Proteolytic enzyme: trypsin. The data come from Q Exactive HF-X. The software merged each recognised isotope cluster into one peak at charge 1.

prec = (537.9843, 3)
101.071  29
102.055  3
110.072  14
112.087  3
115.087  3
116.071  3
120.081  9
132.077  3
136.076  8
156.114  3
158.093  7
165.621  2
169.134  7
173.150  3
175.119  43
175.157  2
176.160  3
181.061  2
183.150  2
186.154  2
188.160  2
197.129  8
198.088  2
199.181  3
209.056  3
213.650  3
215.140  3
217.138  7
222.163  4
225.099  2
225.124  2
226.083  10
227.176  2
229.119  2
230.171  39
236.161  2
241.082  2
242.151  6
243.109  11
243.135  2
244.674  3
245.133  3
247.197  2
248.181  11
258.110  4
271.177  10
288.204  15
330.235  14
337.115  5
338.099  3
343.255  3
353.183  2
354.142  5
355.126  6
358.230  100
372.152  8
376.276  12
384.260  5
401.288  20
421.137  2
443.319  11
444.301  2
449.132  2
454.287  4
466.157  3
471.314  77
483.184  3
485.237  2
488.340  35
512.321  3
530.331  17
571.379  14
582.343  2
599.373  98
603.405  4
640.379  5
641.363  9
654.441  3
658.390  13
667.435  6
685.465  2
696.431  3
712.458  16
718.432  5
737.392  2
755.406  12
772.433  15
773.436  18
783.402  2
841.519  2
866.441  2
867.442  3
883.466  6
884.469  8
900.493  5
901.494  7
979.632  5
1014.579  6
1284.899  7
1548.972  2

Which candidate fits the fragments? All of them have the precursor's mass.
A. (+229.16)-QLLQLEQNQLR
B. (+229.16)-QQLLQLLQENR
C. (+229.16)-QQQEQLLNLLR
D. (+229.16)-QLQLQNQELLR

D fits best. b and y ions matched in the spectrum: 6 for A, 6 for B, 4 for C and 11 for D.

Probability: 0.99
Explained peaks: 358.23: b1, 599.37: b3, 471.31: b2, 175.12: y1, 230.17: tag ion, 101.07: imm(Q), 401.29: y3, 530.33: y4, 712.46: b4, 288.20: y2, 772.43: y6, 330.24: a1, 571.38: a3, 658.39: y5, 755.41: y6-NH3, 243.11: internal QN, 443.32: a2, 271.18: y2-NH3, 641.36: y5-NH3, 372.15: internal NQE, 158.09: y1-NH3, 883.47: y7-NH3, 242.15: internal LQ, 384.26: y3-NH3, 354.14: internal NQE-H2O, 640.38: y5-H2O, 900.49: y7, 258.11: internal QE, 454.29: b2-NH3, 102.06: imm(E), 215.14: internal EL-CO, 512.32: y4-H2O, 199.18: internal LL-CO, 112.09: imm(R-NH3), 582.34: b3-NH3, 485.24: internal NQEL, 225.12: internal EL-H2O, 227.18: internal LL, 243.14: internal EL